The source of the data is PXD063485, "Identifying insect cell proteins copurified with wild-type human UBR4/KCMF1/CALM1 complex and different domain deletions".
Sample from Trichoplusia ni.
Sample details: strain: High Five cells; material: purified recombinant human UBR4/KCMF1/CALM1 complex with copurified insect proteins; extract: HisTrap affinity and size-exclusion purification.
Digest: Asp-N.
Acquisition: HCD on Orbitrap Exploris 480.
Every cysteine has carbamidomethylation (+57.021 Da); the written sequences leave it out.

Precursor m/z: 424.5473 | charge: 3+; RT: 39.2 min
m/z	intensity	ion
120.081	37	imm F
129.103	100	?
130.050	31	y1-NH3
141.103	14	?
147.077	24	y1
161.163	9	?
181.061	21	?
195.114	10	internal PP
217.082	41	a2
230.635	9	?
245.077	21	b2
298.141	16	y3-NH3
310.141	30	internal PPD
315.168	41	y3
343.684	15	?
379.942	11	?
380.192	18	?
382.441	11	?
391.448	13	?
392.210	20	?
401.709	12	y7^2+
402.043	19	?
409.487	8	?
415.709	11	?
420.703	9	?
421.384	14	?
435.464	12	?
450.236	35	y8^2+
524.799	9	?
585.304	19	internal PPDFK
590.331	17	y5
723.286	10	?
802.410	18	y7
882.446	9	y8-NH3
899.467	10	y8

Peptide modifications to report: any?
No, nothing to report.

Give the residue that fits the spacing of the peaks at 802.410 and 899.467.
For a gap of 97.057, the match is proline (P), with residue mass 97.053.

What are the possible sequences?
DEKPPDFKPAQ 99%